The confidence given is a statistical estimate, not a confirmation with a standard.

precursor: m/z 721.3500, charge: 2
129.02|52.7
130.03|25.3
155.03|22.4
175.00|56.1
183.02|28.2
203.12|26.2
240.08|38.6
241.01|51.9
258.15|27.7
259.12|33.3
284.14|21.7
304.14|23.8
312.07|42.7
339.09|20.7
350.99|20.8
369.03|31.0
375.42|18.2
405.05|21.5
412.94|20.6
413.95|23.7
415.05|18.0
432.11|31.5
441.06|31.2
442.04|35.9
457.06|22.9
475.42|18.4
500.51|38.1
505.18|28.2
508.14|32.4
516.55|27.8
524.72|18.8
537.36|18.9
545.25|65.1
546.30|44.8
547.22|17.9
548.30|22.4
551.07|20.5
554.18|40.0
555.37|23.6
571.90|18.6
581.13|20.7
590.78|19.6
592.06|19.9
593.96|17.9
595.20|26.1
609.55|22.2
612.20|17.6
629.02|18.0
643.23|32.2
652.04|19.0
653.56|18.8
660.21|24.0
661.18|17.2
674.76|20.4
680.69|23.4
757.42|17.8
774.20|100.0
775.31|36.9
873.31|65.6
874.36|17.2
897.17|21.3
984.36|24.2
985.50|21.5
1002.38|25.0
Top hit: [Ammonia-loss]-QAEEQVNDLKER [99%]
Elemental formula: C59H96N18O24
Mass error: +0.7 ppm
Matched intensity: 32%
Cleavages seen: 10 of 11
Protein match: Nucleoprotein TPR (Tpr, F1MA98)
Location: 943-954
Species: Rattus norvegicus
Residues the ladder does not order: Q1-A2
Fragment matches: 155.03 a2, 175.00 y1, 183.02 b2, 304.14 y2, 312.07 b3, 432.11 y3, 441.06 b4, 545.25 y4, 551.07 b5-H2O, 660.21 y5, 774.20 y6, 775.31 y6 13C, 873.31 y7, 874.36 y7 13C, 897.17 b8

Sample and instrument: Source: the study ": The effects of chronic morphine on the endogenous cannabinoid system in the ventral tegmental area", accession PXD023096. The sample was sourced from Rattus norvegicus. Recorded for this sample: strain: Sprague Dawley; material: ventral tegmental area tissue; extract: RIPA lysate, SDS-PAGE in-gel trypsin digest. Instrument | Orbitrap Fusion Lumos. Fragment tolerance: 0.5 m/z.